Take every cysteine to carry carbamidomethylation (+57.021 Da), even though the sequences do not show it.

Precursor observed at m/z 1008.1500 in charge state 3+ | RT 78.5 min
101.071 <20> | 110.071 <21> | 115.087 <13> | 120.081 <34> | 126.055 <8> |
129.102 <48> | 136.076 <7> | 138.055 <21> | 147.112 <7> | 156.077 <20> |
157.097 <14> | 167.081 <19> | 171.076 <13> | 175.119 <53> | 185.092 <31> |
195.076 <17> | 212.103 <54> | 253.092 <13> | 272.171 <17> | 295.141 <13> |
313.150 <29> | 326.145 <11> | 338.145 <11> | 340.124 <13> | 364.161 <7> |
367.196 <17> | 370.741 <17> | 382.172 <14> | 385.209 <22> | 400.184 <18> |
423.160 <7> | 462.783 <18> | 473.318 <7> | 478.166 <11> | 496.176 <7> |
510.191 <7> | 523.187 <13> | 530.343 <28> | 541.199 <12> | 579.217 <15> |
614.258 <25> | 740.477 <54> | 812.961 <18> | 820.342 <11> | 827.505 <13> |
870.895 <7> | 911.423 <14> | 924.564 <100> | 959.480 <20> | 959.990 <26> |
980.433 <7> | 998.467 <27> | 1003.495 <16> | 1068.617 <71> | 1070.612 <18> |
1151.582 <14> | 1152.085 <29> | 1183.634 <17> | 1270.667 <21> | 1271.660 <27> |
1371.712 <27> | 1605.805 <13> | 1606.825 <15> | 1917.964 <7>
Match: [+43.0058]-M[+15.9949]QNNSSPSISPNTSFTSDGSPSPLGGIKR
Confidence: 90%
Modifications: carbamylation on the N-terminus and oxidation on M1
Monoisotopic mass: 3021.4098 Da
Share of listed intensity explained: 53%
Cleavages seen: 13 of 28
From protein: 5'-3' exoribonuclease 2 (XRN2, Q9H0D6)
Species: Homo sapiens
Stretches of unproven order: M1-S6, P7-S10, P11-T13, S14-F15, G19-S20, P23-L24, G26-K28
Explained peaks: {"101.07": "immonium Q", "120.08": "immonium F", "175.12": "y1", "295.14": "internal PNT-H2O", "313.15": "internal PNT", "370.74": "y7 2+", "385.21": "internal SPSI", "400.18": "internal SPNT", "462.78": "y9 2+", "473.32": "y4", "530.34": "y5", "740.48": "y7", "827.51": "y8", "924.56": "y9", "959.48": "y19 2+", "959.99": "y19 2+ 13C", "1068.62": "y11", "1151.58": "y23 2+", "1152.09": "y23 2+ 13C", "1183.63": "y12", "1270.67": "y13", "1271.66": "y13 13C", "1371.71": "y14", "1605.81": "y16", "1917.96": "y19"}

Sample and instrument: In terms of species, the sample is from Homo sapiens. Recorded for this sample: material: peripheral blood mononuclear cells; treatment: inflammatory stimulation; extract: nuclear proteins; method: Q Exactive LC-MS/MS. For digestion, trypsin was used. The spectra were recorded with HCD fragmentation.